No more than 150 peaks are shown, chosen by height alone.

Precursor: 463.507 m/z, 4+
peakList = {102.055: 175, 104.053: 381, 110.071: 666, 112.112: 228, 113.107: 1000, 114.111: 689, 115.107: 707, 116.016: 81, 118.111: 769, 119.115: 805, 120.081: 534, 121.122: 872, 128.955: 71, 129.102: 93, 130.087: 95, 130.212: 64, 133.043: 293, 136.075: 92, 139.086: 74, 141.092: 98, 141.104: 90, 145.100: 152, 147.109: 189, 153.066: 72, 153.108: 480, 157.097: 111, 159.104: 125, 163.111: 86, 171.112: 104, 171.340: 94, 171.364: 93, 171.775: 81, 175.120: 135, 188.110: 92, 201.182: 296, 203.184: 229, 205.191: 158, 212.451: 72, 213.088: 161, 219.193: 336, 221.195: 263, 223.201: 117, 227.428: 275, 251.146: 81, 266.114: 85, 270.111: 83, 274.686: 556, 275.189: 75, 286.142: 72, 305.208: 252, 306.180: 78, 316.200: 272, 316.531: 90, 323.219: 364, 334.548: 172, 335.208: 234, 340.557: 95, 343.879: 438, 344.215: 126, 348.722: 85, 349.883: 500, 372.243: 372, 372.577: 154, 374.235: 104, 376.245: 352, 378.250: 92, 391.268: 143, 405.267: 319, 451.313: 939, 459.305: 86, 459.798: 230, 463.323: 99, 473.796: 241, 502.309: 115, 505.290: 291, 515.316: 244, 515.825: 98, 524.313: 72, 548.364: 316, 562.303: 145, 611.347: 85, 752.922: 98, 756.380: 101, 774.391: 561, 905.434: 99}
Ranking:
1. (itraq8)-AEGPDMAVDLPK(itraq8) - high, 99%
Modified residues: an iTRAQ 8-plex tag on the N-terminus and an iTRAQ 8-plex tag on K12 | Chemical formula: C67[13C]14H135N19[15N]2O25S | Backbone bonds with an ion: 7 of 11 | Observed mass: 1849.999 Da
Peak identities: {"102.055": "immonium E", "104.053": "immonium M", "113.107": "reporter ion", "114.111": "reporter ion", "115.107": "reporter ion", "118.111": "reporter ion", "119.115": "reporter ion", "121.122": "reporter ion", "274.686": "y2(2+)", "275.189": "y2(2+) 13C", "305.208": "tag ion", "376.245": "b1", "451.313": "y1", "473.796": "y6(2+)", "505.290": "b2", "548.364": "y2", "562.303": "b3", "756.380": "b5-H2O", "774.391": "b5", "905.434": "b6"}

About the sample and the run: Source species: Capra hircus. Sample details: strain: Anhui white goat; material: ovary; itraq mix: prepubertal and pubertal ovaries. Protein digestion was performed with trypsin. MS instrument: Q Exactive HF.